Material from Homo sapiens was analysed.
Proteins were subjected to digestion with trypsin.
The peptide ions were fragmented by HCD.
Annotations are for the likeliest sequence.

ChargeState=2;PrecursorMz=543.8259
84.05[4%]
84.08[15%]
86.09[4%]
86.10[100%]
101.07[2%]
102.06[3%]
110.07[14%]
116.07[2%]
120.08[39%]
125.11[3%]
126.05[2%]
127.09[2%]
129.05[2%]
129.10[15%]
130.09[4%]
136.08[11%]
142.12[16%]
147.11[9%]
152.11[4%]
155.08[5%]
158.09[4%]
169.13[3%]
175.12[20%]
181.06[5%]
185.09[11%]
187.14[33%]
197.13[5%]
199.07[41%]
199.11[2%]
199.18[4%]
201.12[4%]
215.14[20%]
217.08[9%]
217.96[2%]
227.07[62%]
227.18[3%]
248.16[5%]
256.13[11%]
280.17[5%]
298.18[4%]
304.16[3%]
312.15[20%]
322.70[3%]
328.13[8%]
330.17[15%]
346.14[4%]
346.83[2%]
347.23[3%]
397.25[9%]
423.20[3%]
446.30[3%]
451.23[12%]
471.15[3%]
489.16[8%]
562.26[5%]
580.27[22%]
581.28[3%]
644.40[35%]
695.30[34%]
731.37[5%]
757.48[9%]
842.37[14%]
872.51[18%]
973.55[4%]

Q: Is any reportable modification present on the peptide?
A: No, there is none to report.

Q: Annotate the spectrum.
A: 147.11: y1, 248.16: y2, 347.23: y3, 446.30: y4, 644.40: y6, 322.70: y6^2, 757.48: y7, 872.51: y8, 973.55: y9, 215.14: b2, 330.17: b3, 129.10: y1-18, 130.09: y1-17, 197.13: b2-18, 312.15: b3-18, 187.14: a2, 280.17: int PTV-18, 298.18: int PTV, 397.25: int PTVV, 84.08: imm K-17, 86.10: imm L/I

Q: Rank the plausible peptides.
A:
  LTDLPTVVTK	0.99

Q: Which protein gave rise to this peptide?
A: Zinc finger BED domain-containing protein 4 (ZBED4, O75132), residues 538 to 547.

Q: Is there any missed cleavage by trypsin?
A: Zero missed sites.